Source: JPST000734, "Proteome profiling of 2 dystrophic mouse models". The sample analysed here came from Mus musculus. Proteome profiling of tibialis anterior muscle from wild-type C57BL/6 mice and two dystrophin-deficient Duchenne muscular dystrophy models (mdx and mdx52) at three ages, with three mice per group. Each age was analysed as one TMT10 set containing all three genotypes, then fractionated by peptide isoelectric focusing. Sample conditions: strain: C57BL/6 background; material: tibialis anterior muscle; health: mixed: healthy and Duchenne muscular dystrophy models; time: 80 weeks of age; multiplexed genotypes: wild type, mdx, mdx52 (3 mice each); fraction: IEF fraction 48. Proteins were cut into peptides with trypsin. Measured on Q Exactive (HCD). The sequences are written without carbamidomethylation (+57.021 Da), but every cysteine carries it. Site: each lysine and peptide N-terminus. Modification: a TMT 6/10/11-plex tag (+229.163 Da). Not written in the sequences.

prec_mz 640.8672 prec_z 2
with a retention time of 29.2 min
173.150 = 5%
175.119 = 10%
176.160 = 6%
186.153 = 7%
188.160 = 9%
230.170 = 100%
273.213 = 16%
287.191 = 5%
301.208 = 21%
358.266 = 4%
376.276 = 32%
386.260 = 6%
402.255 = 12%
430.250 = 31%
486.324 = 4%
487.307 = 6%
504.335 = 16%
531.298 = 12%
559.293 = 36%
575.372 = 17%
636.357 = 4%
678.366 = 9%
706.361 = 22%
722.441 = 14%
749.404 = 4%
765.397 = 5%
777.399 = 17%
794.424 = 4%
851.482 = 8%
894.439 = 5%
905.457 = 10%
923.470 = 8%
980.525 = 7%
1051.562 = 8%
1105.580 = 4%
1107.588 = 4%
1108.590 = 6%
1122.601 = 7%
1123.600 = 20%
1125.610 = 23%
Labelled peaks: 376.276 -> y1; 504.335 -> y2; 575.372 -> y3; 722.441 -> y4; 851.482 -> y5; 980.525 -> y6; 301.208 -> b1; 430.250 -> b2; 559.293 -> b3; 706.361 -> b4; 777.399 -> b5; 905.457 -> b6; 358.266 -> y1-H2O; 486.324 -> y2-H2O; 487.307 -> y2-NH3; 273.213 -> a1; 402.255 -> a2; 531.298 -> a3; 678.366 -> a4; 749.404 -> a5; 230.170 -> tag ion
Candidates, best first:
- AEEFAQK 99%
Mods: only the fixed ones; Formula: C52[13C]8H95N11[15N]2O17; Explained intensity: 73%; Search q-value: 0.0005; Protein: Trans-1,2-dihydrobenzene-1,2-diol dehydrogenase (Dhdh, Q9DBB8); Protein's organism: Mus musculus; Stretches of unproven order: none